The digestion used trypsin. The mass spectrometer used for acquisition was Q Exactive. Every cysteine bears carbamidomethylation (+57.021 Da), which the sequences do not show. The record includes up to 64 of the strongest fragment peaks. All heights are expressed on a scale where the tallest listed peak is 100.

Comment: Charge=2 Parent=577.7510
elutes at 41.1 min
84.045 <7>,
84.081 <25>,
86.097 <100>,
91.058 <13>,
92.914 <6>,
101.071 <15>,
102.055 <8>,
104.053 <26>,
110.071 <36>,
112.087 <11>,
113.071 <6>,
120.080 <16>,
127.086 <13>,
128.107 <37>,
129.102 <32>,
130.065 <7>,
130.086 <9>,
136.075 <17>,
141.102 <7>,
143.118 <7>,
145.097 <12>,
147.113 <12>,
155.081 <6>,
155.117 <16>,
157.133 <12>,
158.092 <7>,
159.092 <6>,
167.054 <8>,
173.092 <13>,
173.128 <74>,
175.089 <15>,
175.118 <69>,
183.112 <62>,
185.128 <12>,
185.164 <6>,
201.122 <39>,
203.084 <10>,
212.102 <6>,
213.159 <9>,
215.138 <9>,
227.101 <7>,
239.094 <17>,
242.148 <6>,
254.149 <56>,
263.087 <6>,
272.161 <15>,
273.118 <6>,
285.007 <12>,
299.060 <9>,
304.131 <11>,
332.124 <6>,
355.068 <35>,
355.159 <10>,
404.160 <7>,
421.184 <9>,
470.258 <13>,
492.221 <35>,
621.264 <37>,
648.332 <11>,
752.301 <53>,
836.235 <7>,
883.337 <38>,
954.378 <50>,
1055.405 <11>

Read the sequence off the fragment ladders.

The 2+ precursor at m/z 577.7510 corresponds to a neutral mass of 1153.487 Da.

y-ion ladder, read starting at the C-terminus, from H2O plus a proton (19.018):
y1 175.118: +156.100 = R
y3 421.184: +246.066 = tentatively D + M, order unknown
y4 492.221: +71.037 = A
y5 621.264: +129.043 = E
y6 752.301: +131.037 = M
y7 883.337: +131.036 = M
y8 954.378: +71.041 = A
The last y ion falls 200.12 short of MH+, which corresponds to tentatively L/I + S, or T + V, order unknown

b series (read from the N-terminus; start 1.007, a proton):
b2 201.122: +200.115 = tentatively L/I + S, or T + V, order unknown
b3 272.161: +71.039 = A

Combined: (200.115 Da)AMMEA(246.066 Da)R. These steps give only the mass of each gap.

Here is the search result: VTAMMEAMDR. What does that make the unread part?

VT weighs 200.116, for the gap of 200.115.
MD weighs 246.067, for the gap of 246.066.
The peptide's calculated mass is 1153.493 Da.

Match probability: 99%
What each peak is: 84.045 E-H2O immonium, 102.055 E immonium, 104.053 M immonium, 112.087 R-NH3 immonium, 145.097 internal-TA-CO, 155.081 internal-TA-H2O, 158.092 y1-NH3, 173.092 internal-TA, 173.128 a2, 175.089 internal-AM-CO, 175.118 y1, 183.112 b2-H2O, 201.122 b2, 203.084 internal-AM, 254.149 b3-H2O, 263.087 internal-MM, 272.161 b3, 273.118 y2-NH3, 304.131 internal-TAM, 332.124 internal-MEA, 404.160 y3-NH3, 421.184 y3, 492.221 y4, 621.264 y5, 752.301 y6, 883.337 y7, 954.378 y8